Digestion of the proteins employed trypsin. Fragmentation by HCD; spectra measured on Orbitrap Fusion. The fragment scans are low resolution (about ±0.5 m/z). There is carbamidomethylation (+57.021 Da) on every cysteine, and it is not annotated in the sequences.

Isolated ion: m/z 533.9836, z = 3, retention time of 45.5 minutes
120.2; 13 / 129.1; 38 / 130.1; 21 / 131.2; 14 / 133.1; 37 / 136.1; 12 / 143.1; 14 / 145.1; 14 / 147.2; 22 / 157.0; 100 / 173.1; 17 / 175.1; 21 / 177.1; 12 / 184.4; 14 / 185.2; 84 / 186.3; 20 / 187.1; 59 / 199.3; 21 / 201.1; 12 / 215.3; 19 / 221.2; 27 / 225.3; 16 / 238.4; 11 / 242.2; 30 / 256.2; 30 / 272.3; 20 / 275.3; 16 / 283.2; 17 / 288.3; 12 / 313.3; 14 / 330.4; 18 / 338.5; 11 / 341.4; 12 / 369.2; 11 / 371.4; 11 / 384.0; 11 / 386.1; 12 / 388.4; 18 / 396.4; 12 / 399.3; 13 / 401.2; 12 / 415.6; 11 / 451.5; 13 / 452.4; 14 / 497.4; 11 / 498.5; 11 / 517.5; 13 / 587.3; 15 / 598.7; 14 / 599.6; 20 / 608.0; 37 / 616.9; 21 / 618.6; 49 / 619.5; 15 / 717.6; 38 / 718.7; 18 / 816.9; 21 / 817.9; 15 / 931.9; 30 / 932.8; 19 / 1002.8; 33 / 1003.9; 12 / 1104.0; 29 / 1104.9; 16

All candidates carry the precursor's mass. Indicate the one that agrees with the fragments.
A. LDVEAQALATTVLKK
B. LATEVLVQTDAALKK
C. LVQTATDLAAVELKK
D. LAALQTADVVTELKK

Answer D: LAALQTADVVTELKK.

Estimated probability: 0.99
Fragment ions:
147.2 → y(1)
185.2 → b(2)
238.4 → b(3)-H2O
256.2 → b(3)
275.3 → y(2)
384.0 → b(8)-H2O++
388.4 → y(3)
497.4 → b(5)
517.5 → y(4)
618.6 → y(5)
619.5 → y(5) M+1
717.6 → y(6)
718.7 → y(6) M+1
816.9 → y(7)
931.9 → y(8)
932.8 → y(8) M+1
1002.8 → y(9)
1003.9 → y(9) M+1
1104.0 → y(10)
1104.9 → y(10) M+1